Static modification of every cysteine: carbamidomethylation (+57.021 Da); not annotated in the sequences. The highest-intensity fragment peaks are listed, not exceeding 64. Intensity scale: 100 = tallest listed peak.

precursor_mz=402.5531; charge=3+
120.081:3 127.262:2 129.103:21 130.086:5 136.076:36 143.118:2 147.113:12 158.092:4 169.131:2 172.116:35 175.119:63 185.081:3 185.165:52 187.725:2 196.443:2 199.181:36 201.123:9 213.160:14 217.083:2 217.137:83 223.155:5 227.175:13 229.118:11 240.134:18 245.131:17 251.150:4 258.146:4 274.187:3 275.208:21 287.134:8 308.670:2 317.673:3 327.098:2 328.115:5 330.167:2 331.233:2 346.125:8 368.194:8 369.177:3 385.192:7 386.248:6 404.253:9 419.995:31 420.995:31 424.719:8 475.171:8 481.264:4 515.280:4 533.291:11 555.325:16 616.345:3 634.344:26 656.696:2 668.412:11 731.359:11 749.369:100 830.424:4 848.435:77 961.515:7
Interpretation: MLLVDTEEKK - 0.99
Mods: none; Elemental formula: C52H92N12O18S; Matched intensity: 62%; Backbone bonds with an ion: 8 of 9; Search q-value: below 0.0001
Fragment ions:
120.081 3 unknown
127.262 2 unknown
129.103 21 y1-H2O
130.086 5 y1-NH3
136.076 36 unknown
143.118 2 unknown
147.113 12 y1
158.092 4 unknown
169.131 2 unknown
172.116 35 unknown
175.119 63 unknown
185.081 3 unknown
185.165 52 internal LV-CO
187.725 2 unknown
196.443 2 unknown
199.181 36 internal LL-CO
201.123 9 unknown
213.160 14 internal LV
217.083 2 internal DT
217.137 83 a2
223.155 5 unknown
227.175 13 internal LL
229.118 11 unknown
240.134 18 unknown
245.131 17 b2
251.150 4 unknown
258.146 4 y4-H2O 2+
274.187 3 unknown
275.208 21 y2
287.134 8 unknown
308.670 2 y5-H2O 2+
317.673 3 y5 2+
327.098 2 unknown
328.115 5 internal DTE-H2O
330.167 2 unknown
331.233 2 unknown
346.125 8 internal DTE
368.194 8 unknown
369.177 3 unknown
385.192 7 unknown
386.248 6 unknown
404.253 9 y3
419.995 31 unknown
420.995 31 unknown
424.719 8 y7 2+
475.171 8 unknown
481.264 4 y8 2+
515.280 4 y4-H2O
533.291 11 y4
555.325 16 unknown
616.345 3 unknown
634.344 26 y5
656.696 2 unknown
668.412 11 unknown
731.359 11 y6-H2O
749.369 100 y6
830.424 4 y7-H2O
848.435 77 y7
961.515 7 y8

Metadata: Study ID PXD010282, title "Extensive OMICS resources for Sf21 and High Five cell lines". The study's record names Spodoptera frugiperda and Trichoplusia ni. Sample conditions: strain: High Five; material: cells; extract: tryptic peptides, high pH reversed-phase prefractionated; method: MaxQuant Andromeda peak list, HCD FTMS. Proteolytic enzyme: trypsin. Where isotope peaks gave a fragment's charge, it was converted to its singly charged m/z.